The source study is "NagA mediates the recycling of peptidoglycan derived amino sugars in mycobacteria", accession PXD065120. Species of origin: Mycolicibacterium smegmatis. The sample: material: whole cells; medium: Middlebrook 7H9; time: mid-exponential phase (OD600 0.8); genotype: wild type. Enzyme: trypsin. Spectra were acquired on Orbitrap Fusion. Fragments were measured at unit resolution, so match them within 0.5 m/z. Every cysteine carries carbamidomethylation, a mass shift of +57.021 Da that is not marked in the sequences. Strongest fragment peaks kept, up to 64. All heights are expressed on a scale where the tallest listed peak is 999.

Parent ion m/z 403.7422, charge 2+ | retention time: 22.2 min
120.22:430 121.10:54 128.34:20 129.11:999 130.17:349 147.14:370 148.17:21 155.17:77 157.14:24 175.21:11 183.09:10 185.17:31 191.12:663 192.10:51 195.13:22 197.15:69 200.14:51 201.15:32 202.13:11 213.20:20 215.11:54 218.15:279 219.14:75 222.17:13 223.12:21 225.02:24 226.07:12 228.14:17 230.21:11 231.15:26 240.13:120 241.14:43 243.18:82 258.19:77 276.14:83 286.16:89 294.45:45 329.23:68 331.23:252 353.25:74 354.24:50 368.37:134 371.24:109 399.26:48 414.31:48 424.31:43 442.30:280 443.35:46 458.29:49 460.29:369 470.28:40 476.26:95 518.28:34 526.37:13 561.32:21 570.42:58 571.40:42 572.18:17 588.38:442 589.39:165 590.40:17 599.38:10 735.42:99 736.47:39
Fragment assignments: immonium F 120.22, y1-H2O+ 129.11, y1+ 147.14, a2+ 191.12, y2-H2O+ 200.14, y2+ 218.15, b2+ 219.14, b3-H2O+ 329.23, y3+ 331.23, y6++ 368.37, y4-H2O+ 442.30, b4-H2O+ 458.29, y4+ 460.29, b4+ 476.26, a5+ 561.32, y5-H2O+ 570.42, y5+ 588.38, b5+ 589.39, b5+ isotope 590.40, y6+ 735.42, y6+ isotope 736.47
Possible sequences:
1) AFKELAK - very high
Modifications: none | Elemental formula: C38H63N9O10 | Calculated mass: 805.4698 Da | Precursor mass error: +0.1 ppm | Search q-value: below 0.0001 | Protein match: Trigger factor (tig, A0R199) | Location: 31-37 | Protein's organism: Mycolicibacterium smegmatis